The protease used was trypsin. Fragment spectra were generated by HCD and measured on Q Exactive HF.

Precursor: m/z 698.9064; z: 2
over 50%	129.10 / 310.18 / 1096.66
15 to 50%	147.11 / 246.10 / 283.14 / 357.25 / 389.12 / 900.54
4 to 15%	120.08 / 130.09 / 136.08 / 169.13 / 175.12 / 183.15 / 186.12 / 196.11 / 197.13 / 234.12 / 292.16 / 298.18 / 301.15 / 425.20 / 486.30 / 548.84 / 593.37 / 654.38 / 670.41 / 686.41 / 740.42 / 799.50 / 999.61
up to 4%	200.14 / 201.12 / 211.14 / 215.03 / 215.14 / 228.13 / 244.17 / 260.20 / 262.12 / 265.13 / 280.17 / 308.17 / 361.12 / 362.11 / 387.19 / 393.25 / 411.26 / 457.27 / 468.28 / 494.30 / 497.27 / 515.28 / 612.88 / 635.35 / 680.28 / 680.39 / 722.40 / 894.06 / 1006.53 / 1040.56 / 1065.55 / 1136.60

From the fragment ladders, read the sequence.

In neutral form, the 2+ precursor at m/z 698.9064 has a mass of 1395.798 Da.

Starting from water plus a proton (19.018), the y series reads from the C-terminus:
y1 147.11: +128.09 = K
y2 260.20: +113.09 = L/I
y3 357.25: +97.05 = P
y4 486.30: +129.05 = E
y6 686.41: +200.11 = tentatively L/I + S, or T + V, order unknown
y7 799.50: +113.09 = L/I
y8 900.54: +101.04 = T
y9 999.61: +99.07 = V
y10 1096.66: +97.05 = P
From: last y ion; to: whole peptide (MH+); difference: 300.15 = an unassigned stretch

b series, N-terminal residue first, counted from a proton (1.007):
b ion 301.15: +300.14 = an unassigned stretch
b ion 497.27: +196.12 = tentatively P + V, order unknown
b ion 1040.56: +543.29 = an unassigned stretch
Mass difference, last b ion to MH+ minus H2O: 338.23 = an unassigned stretch

Partial sequence: [gap 300.14]PVTL[gap 200.11]EPLK. L = Leu or Ile.

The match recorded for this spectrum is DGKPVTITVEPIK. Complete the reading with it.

300.14: DGK, 300.143 by calculation
200.11: TV, 200.116 by calculation
Its calculated mass is 1395.797 Da, and the precursor gives 1395.798.

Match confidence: 99%
Annotated peaks:
ion	m/z
y1-H2O	129.10
y1-NH3	130.09
y1	147.11
y2	260.20
internal-PVT-H2O	280.17
b3-H2O	283.14
internal-PVT	298.18
b3	301.15
y3	357.25
internal-PVTI	411.26
y4-H2O	468.28
y4	486.30
b5	497.27
y10^2	548.84
y11^2	612.88
y6	686.41
y7	799.50
y8	900.54
y9	999.61
b10	1040.56
y10	1096.66